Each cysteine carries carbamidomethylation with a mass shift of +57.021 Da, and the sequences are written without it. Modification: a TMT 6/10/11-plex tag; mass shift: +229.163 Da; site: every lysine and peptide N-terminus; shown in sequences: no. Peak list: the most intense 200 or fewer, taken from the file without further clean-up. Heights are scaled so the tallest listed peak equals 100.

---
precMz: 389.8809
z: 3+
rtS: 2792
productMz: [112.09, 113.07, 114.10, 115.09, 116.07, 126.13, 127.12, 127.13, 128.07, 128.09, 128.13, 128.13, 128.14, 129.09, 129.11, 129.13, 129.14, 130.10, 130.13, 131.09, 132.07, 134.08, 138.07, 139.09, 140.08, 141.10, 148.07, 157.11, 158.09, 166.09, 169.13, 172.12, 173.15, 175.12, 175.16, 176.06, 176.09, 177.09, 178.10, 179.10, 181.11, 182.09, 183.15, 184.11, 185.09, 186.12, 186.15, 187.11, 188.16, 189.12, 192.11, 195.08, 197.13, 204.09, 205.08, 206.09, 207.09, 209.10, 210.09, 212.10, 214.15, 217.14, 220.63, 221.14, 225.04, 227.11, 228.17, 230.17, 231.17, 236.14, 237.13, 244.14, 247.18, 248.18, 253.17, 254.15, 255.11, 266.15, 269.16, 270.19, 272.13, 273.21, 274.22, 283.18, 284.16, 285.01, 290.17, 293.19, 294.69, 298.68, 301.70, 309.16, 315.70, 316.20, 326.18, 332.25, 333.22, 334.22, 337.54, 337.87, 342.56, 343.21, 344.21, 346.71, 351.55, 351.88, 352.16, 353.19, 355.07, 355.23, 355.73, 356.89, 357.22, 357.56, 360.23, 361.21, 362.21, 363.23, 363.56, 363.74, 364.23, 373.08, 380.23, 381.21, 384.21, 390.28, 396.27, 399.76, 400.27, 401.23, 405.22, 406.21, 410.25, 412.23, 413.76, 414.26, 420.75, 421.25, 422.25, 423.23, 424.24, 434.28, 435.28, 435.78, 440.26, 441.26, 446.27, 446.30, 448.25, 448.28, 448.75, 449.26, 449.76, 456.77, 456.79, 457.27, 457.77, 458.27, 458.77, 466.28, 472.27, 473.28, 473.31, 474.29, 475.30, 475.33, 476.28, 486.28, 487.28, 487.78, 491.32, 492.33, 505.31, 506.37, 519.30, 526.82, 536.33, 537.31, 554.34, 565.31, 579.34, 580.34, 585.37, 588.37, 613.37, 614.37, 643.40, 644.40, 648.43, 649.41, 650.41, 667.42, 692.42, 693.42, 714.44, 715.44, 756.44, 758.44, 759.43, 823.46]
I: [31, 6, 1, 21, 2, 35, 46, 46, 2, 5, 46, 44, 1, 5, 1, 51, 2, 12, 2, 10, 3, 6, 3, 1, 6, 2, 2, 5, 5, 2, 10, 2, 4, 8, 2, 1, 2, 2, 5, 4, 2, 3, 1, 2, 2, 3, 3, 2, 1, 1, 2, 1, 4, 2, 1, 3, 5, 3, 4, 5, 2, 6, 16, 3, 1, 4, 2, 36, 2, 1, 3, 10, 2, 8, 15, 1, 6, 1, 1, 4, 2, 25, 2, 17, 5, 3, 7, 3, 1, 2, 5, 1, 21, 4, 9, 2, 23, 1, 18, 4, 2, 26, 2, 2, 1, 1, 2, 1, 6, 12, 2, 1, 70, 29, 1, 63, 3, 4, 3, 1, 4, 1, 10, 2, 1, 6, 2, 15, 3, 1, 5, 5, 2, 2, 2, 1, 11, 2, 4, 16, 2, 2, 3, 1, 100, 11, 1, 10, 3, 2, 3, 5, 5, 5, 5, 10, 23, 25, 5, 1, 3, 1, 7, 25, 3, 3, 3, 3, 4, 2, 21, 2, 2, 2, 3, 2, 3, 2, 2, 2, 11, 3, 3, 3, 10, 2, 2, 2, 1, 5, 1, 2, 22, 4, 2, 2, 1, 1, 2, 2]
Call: MLRPVS[+79.9663]R
How sure: high
Formula: C44[13C]4H88N14[15N]O14PS | Explained intensity: 55% | Bonds covered: 6 of 6 | Organism: Homo sapiens | Order not fixed by the main ion series: none
Matched peaks:
440.26 y4-H3PO4
357.22 precursor-H3PO4³⁺
361.21 b1
129.13 tag reporter
128.13 tag reporter
127.13 tag reporter
127.12 tag reporter
128.13 tag reporter
230.17 cleaved tag
126.13 tag reporter
112.09 immonium R-NH3
357.56 precursor-H3PO4³⁺ isotope
343.21 y3-H3PO4
474.29 b2
333.22 a1
315.70 b3²⁺
220.63 y4-H3PO4²⁺
441.26 y4-H3PO4 isotope
613.37 b3-NH3
169.13 internal PV-CO
446.30 a2
244.14 y2-H3PO4
175.12 y1
158.09 y1-NH3
157.11 y1-H2O
364.23 b4²⁺
197.13 internal PV
270.19 internal LR
316.20 b3²⁺ isotope
362.21 b1 isotope
221.14 y4-H3PO4²⁺ isotope
475.30 b2 isotope
298.68 y5-H3PO4²⁺
614.37 b3-NH3 isotope
413.76 b5²⁺
129.14 tag reporter
344.21 y3-H3PO4 isotope
130.13 tag reporter
231.17 cleaved tag isotope
414.26 b5²⁺ isotope
128.14 tag reporter
334.22 a1 isotope
384.21 precursor-NH3³⁺
129.11 immonium R

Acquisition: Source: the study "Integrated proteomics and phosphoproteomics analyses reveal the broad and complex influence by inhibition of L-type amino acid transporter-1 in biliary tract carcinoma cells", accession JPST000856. The origin of the sample is Homo sapiens. Four biliary tract cancer cell lines were treated with the LAT1-specific inhibitor JPH203 to examine changes in protein expression and phosphorylation signalling. Treated and control samples of each cell line were labelled with tandem mass tags and analysed as whole proteome and as IMAC-enriched phosphoproteome, each labelled set split into several fractions. Sample details: strain: HuCCT1; material: biliary tract cancer cells; extract: IMAC phosphopeptide enrichment. Enzyme used for proteolysis: trypsin. Data were collected on Q Exactive.